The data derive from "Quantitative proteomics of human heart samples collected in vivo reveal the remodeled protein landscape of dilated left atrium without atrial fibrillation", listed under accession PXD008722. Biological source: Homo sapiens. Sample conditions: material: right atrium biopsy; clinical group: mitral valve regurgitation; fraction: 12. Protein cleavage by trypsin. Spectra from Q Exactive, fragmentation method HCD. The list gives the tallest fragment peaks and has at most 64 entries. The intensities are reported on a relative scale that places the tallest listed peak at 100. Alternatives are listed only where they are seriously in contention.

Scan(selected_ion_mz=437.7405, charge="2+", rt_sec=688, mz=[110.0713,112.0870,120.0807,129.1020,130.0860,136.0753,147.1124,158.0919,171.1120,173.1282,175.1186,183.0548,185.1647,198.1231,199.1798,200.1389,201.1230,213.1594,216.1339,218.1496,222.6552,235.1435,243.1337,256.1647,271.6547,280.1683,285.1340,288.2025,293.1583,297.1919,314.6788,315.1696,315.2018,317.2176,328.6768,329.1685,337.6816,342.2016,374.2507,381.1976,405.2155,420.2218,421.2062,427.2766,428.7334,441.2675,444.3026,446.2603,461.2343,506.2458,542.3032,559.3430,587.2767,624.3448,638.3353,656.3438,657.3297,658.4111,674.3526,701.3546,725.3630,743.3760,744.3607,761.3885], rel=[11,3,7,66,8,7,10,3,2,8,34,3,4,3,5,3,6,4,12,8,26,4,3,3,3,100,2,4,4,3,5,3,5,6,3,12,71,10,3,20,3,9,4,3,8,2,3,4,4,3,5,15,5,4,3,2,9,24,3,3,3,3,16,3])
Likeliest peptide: LSDRDIR [low, 55%]; or LSRDDIR [very low, 15%]; or something unlisted [very low, 30%]
Interpreted peaks for the leading candidate: 112.0870 (Imm-R-NH3); 158.0919 (y1-NH3); 173.1282 (a2); 175.1186 (y1); 201.1230 (b2); 271.6547 (y4-NH3++); 280.1683 (y4++); 285.1340 (b5-H2O++); 288.2025 (y2); 328.6768 (y5-H2O++); 329.1685 (y5-NH3++); 337.6816 (y5++); 381.1976 (y6++); 428.7334 (prec-H2O++); 542.3032 (y4-NH3); 587.2767 (b5); 656.3438 (y5-H2O); 657.3297 (y5-NH3); 674.3526 (y5); 743.3760 (y6-H2O); 744.3607 (y6-NH3); 761.3885 (y6)